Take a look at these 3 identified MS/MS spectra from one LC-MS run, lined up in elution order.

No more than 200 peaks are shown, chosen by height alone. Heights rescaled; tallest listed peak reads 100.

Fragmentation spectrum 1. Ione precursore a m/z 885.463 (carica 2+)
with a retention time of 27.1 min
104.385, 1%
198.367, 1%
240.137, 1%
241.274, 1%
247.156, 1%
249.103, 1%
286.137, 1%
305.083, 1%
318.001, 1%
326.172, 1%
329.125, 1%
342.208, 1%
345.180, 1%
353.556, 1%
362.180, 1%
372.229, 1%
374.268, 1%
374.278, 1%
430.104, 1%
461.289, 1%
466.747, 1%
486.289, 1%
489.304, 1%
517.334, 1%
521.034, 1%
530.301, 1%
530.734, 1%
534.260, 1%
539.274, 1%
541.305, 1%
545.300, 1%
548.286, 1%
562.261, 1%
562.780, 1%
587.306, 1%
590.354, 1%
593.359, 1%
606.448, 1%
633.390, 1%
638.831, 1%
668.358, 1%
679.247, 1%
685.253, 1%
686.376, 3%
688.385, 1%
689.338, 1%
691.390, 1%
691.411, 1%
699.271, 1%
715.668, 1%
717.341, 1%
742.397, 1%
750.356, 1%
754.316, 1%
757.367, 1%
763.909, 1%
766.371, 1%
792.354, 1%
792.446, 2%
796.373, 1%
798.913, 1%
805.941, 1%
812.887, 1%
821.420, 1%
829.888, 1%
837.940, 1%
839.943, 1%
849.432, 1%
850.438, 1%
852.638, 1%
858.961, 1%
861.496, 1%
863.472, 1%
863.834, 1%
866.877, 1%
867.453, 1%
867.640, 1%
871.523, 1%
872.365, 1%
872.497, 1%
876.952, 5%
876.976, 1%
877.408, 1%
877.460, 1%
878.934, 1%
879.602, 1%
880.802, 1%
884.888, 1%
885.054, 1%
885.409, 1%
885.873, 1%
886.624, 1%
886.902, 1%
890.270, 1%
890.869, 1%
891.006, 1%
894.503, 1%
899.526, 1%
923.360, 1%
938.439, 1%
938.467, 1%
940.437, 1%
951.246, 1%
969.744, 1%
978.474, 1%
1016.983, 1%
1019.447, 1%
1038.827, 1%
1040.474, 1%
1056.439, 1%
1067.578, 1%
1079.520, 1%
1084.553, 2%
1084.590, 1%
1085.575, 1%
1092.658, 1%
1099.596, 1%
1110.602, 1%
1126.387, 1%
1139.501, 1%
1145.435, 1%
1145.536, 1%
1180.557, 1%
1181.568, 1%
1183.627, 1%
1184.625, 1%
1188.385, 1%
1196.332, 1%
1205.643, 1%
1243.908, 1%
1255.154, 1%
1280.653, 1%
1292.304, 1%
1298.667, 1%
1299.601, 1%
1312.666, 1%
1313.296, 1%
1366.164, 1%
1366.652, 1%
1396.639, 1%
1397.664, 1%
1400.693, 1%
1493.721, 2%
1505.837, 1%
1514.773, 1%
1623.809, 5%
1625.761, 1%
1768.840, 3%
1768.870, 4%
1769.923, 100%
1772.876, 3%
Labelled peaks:
- 374.278: y3 +KVK
- 489.304: y4 +D
- 590.354: y5 +T
- 691.390: y6 +T
- 792.446: y7 +T
- 1084.553: y9 +YE
- 1183.627: y10 +V
- 1298.667: y11 +D
- 821.420: y14++ +ELT
- 587.306: b5
- 686.376: b6 +V
- 849.432: b7 +Y
- 978.474: b8 +E
- 1079.520: b9 +T
- 1180.557: b10 +T
- 1396.639: b12 +TD
- 1623.809: b14 +KV
- 534.260: y9-NH3++
- 1280.653: y11-H2O
- 812.887: y14-NH3++
- 240.137: b2-H2O
- 668.358: b6-H2O
- 876.952: parent-NH3++
- 1769.923: parent
- 850.438: b7 13C
- 877.460: parent-NH3++ 13C
- 1181.568: b10 13C
- 1184.625: y10 13C
Top hit: KELTDVYETTTDKVK
Conf.: 0.90

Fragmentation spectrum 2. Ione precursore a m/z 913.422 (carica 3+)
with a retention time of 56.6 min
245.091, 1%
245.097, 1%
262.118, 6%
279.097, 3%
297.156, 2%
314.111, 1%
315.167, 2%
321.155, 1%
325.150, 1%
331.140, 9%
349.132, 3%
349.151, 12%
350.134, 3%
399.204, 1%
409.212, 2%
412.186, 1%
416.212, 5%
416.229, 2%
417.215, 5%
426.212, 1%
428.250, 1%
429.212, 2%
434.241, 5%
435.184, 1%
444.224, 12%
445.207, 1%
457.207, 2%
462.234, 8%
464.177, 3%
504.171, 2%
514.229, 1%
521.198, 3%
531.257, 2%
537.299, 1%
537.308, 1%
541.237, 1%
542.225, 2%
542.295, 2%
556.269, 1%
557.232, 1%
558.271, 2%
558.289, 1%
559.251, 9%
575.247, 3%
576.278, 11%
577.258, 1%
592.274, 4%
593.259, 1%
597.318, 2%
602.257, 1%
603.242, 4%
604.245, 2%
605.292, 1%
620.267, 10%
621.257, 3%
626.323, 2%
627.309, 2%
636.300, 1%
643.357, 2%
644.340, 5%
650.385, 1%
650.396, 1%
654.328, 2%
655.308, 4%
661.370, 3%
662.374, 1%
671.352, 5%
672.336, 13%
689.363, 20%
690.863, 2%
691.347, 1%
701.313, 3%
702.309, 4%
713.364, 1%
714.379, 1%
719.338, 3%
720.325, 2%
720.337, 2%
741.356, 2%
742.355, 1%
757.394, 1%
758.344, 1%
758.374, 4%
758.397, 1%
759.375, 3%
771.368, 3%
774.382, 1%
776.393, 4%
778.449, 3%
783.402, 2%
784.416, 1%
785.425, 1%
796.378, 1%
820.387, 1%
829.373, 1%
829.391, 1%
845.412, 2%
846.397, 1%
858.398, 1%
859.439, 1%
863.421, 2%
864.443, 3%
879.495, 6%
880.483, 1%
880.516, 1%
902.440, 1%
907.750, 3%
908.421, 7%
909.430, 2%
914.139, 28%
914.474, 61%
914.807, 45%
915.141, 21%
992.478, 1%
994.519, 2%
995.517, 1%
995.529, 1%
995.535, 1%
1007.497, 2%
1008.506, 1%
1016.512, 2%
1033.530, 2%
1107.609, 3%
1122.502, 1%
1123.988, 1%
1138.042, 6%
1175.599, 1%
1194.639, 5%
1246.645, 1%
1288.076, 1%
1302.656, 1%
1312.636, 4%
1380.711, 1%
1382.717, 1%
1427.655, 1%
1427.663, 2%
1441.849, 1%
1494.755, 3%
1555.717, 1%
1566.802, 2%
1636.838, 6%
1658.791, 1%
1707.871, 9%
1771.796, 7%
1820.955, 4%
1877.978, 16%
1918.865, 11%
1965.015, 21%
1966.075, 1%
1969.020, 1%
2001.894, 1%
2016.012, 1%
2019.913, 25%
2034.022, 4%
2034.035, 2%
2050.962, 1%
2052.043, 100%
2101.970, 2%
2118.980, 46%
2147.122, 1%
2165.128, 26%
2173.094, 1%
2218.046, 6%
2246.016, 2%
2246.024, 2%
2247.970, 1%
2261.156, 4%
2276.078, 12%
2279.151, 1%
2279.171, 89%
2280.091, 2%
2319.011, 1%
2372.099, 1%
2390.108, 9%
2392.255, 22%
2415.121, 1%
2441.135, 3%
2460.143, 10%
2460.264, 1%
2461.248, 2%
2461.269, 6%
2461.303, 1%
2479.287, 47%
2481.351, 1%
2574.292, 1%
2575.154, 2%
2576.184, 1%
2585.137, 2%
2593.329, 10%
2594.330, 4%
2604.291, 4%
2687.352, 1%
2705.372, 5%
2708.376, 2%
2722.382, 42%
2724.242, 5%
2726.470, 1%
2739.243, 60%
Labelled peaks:
- 434.241: y4
- 771.368: y7 +SSY
- 908.421: y8 +H
- 1007.497: y9 +V
- 1312.636: y12 +TGF
- 1427.663: y13 +D
- 1555.717: y14 +Q
- 1771.796: y16 +DT
- 1918.865: y17 +F
- 2019.913: y18 +T
- 2118.980: y19 +V
- 2218.046: y20 +V
- 1138.042: y21++ +G
- 2460.143: y23 +AN
- 2575.154: y24 +D
- 279.097: b2 +YD
- 464.177: b4 +AN
- 521.198: b5 +G
- 620.267: b6 +V
- 719.338: b7 +V
- 820.387: b8 +T
- 416.229: y4-H2O
- 2001.894: y18-H2O
- 2101.970: y19-NH3
- 2372.099: y22-NH3
- 504.171: b5-NH3
- 602.257: b6-H2O
- 603.242: b6-NH3
- 702.309: b7-NH3
- 592.274: a6
- 907.750: parent-NH3+++
- 604.245: b6-NH3 13C
- 720.337: b7 13C
- 909.430: y8 13C
- 1008.506: y9 13C
Top hit: YDANGVVTFDTQDTGFVHSSYGMVK
Conf.: 0.99
Likely also present: FNSINISSGIAAANWSIDTGALKFDK/3 at m/z 914.14, with b2 262.118, b3 349.151, b4 462.234, y4 537.299, b5 576.278, y5 650.385, b6 689.363, b7 776.393, y7 778.449, b8 863.421, y8 879.495, y9 994.519, b10 1033.530, y10 1107.609, b12 1175.599, y11 1194.639, b13 1246.645, y12 1380.711, y13 1494.755, y15 1636.838, y16 1707.871, y17 1820.955, y18 1877.978, y19 1965.015, y20 2052.043, y21 2165.128, y22 2279.171, y23 2392.255, y24 2479.287, y25 2593.329

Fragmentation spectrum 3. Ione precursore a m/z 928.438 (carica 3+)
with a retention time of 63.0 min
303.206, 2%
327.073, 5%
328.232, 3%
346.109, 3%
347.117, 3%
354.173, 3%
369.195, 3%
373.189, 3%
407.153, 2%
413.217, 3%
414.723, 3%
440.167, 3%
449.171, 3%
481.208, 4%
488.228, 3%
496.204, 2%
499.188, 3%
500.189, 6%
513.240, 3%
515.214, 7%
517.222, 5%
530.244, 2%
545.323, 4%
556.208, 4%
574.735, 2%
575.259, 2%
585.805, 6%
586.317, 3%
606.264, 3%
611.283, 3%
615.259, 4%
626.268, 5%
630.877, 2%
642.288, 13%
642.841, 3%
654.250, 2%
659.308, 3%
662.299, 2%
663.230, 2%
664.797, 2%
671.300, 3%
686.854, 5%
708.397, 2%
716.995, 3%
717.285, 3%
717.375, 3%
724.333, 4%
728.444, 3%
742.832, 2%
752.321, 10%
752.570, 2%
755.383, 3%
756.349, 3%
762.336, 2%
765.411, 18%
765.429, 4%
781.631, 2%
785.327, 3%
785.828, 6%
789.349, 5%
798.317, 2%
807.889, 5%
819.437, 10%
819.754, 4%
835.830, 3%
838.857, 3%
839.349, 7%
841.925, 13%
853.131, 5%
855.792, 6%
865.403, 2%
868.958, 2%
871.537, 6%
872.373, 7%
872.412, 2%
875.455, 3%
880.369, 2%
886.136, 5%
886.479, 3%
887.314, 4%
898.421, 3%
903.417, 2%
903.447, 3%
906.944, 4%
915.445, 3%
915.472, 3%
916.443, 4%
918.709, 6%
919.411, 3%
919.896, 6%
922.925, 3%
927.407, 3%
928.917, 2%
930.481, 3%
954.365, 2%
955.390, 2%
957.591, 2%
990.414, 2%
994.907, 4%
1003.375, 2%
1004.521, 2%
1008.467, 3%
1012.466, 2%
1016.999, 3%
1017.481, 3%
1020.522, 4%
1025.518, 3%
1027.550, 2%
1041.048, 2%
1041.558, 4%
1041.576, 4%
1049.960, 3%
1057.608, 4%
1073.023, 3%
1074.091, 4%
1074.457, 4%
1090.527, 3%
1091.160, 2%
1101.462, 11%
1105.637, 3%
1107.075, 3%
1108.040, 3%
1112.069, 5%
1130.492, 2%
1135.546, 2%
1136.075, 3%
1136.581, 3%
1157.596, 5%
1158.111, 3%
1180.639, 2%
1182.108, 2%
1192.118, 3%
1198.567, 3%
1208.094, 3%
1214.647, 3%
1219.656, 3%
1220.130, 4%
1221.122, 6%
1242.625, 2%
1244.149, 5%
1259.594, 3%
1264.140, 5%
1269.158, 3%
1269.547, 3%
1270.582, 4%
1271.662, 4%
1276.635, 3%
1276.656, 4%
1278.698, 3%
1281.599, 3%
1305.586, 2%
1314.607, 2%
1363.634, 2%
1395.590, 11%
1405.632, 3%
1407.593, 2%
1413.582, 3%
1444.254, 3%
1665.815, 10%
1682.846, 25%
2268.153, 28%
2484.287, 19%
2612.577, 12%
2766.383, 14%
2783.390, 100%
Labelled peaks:
- 303.206: y3 +GVK
- 545.323: y5 +LE
- 708.397: y6 +Y
- 765.411: y7 +G
- 1041.558: y9 +LY
- 1682.846: y15
- 841.925: y15++
- 915.472: y16++ +F
- 1363.634: y24++
- 752.321: b7
- 839.349: b8 +S
- 954.365: b9 +D
- 1101.462: b10 +F
- 1413.582: b13 +PQS
- 1665.815: y15-NH3
- 906.944: y16-NH3++
- 1269.547: y22-H2O++
- 1305.586: y23-NH3++
- 440.167: b5-H2O
- 1395.590: b13-H2O
- 724.333: a7
Top hit: GVADDFFSDFPQSSNQLYGYLEGVK
Conf.: 0.90

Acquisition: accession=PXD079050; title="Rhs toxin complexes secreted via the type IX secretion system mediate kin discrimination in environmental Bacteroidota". The specimen is from Chryseobacterium nematophagum. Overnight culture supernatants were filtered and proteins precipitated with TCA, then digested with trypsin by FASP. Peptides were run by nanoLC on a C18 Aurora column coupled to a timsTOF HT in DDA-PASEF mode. Recorded for this sample: material: culture supernatant (secreted proteins); genotype: wild type; time: overnight culture; extract: TCA precipitation. Proteins were subjected to digestion with trypsin. The mass spectrometer was timsTOF HT.